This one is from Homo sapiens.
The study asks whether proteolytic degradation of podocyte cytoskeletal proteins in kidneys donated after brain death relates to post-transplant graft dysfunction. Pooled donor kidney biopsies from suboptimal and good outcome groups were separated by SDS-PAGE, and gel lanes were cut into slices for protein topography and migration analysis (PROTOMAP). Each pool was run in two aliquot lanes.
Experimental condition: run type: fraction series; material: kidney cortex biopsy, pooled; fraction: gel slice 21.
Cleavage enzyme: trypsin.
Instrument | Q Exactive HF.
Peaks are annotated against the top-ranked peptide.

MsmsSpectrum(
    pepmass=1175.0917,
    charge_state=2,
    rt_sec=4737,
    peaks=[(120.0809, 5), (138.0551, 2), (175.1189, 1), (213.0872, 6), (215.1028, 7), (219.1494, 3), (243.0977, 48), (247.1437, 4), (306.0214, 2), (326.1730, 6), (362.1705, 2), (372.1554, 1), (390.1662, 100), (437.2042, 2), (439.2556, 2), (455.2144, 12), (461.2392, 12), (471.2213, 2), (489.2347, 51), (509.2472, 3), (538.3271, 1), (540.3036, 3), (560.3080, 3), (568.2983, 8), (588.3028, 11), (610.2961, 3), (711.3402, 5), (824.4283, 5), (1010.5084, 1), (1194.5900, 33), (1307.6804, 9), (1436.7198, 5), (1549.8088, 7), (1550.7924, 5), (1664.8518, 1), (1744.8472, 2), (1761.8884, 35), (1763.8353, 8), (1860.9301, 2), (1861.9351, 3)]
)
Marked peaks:
175.12  y1
509.25  y4
610.30  y5
711.34  y6
824.43  y7
1010.51  y8
1194.59  y10
1307.68  y11
1436.72  y12
1549.81  y13
1761.89  y15
1860.93  y16
243.10  b2
390.17  b3
489.23  b4
588.30  b5
1744.85  y15-17
372.16  b3-18
471.22  b4-18
215.10  a2
362.17  a3
461.24  a4
560.31  a5
213.09  int(PD)
219.15  int(FV-28)
247.14  int(FV)
326.17  int(PDL)
455.21  int(PDLE)
568.30  int(PDLEL)
120.08  Imm-F
1861.94  y16 iso1
First choice: [Delta:H(2)C(2)]-SEFVVPDLELPSWLTTGNYR (85%)
Explained intensity: 94%
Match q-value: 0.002
Protein: Ganglioside GM2 activator (GM2A, P17900)
Residues the ladder does not order: S1-E2, P6-D7, P11-S12, G17-Y19